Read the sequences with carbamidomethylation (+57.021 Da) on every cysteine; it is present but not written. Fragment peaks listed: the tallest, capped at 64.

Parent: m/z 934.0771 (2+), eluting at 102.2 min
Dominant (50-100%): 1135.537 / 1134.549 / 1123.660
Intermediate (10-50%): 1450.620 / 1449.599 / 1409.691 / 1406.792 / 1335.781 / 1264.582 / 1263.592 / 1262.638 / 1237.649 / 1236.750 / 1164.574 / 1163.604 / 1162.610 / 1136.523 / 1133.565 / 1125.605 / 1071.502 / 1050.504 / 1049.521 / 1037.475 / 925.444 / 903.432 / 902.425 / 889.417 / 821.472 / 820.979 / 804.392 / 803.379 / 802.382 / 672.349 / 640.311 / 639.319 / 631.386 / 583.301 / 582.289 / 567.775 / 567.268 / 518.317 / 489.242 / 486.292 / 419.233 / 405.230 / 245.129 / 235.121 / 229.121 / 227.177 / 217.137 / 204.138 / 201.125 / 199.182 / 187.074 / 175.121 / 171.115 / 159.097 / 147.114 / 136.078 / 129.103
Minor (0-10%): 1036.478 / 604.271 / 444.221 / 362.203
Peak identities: 175.121 [y_1 +R], 1123.660 [y_11], 1236.750 [y_12 +L], 1335.781 [y_13 +V], 820.979 [y_16(2+) +PHA], 227.177 [b_2 +LI], 631.386 [b_6], 199.182 [a_2]
Possible identities: {"LIPHAVLPPTVDVVALGR": "probable"}
Modified residues: none | Chemical formula: C87H147N23O22 | Theoretical neutral mass: 1866.1091 Da | Precursor error: +16.3 ppm | Intensity explained: 16% | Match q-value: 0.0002 | Protein: NHS-like protein 3 (NHSL3, Q9P206) | Position in protein: 295-312 | Species: Homo sapiens | Observed mass: 1866.140 Da

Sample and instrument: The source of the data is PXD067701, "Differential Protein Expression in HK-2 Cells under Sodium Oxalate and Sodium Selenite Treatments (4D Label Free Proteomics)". Sample species: Homo sapiens. Sample conditions: strain: HK-2; material: cells. The protease here was trypsin. Instrument = Q Exactive; fragmentation = HCD.